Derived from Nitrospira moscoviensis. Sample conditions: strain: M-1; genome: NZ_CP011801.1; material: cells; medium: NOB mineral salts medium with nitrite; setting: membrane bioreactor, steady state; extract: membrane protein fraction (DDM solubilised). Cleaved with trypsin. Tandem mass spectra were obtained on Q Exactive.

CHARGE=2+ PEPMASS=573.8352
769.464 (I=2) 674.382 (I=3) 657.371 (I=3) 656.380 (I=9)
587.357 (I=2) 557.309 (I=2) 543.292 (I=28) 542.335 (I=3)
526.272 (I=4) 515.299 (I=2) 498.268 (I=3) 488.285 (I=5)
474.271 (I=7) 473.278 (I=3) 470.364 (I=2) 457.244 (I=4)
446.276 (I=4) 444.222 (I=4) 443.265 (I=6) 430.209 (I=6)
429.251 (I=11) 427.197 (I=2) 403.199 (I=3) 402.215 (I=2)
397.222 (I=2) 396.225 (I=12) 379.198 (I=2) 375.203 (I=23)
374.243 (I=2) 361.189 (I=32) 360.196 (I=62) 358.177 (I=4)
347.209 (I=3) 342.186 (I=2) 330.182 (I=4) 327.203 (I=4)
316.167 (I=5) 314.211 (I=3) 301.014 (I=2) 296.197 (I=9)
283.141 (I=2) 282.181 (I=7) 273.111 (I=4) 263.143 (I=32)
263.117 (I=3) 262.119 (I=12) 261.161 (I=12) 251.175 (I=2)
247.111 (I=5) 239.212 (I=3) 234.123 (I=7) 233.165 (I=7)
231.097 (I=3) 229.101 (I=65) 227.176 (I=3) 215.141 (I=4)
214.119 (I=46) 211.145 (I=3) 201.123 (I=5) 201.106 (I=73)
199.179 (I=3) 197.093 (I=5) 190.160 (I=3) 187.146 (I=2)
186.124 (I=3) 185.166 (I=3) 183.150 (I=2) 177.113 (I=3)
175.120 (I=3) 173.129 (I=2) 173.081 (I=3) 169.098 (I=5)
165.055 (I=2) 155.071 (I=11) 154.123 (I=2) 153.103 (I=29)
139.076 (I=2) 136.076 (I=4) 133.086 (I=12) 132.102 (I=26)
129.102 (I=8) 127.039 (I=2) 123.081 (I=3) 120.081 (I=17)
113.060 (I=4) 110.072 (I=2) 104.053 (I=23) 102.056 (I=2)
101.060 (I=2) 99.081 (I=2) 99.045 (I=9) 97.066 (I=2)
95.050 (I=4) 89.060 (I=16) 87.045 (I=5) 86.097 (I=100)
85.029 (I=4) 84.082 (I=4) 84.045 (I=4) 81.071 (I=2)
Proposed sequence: VNFLLSIPML - 99%
Calculated monoisotopic mass: 1145.6519 Da
Backbone bonds with an ion: 8 of 9
Protein match: Urate oxidase N-terminal domain-containing protein (NITMOv2_4065, A0A0K2GHX6)
Protein positions: 176-185
Organism: Nitrospira moscoviensis
Termini: one end was not made by the enzyme
Matched peaks: imm. L/I at 86.097, imm. M at 104.053, imm. F at 120.081, y_1 at 132.102, internal LS-CO at 173.129, internal IP-CO at 183.150, a_2 at 186.124, b_2-NH3 at 197.093, internal LL-CO at 199.179, internal PM-CO at 201.106, internal LS at 201.123, internal IP at 211.145, b_2 at 214.119, internal LL at 227.176, internal PM at 229.101, internal FL-CO at 233.165, internal NF-CO at 234.123, internal FL at 261.161, internal NF at 262.119, y_2 at 263.143, internal LLS-H2O at 296.197, internal LLS at 314.211, y_3-H2O at 342.186, y_3 at 360.196, b_3 at 361.189, internal FLL at 374.243, internal NFL at 375.203, a_4 at 446.276, b_4-NH3 at 457.244, y_4 at 473.278, b_4 at 474.271, internal NFLL at 488.285, b_5 at 587.357, b_6-H2O at 656.380, b_6 at 674.382, b_7-H2O at 769.464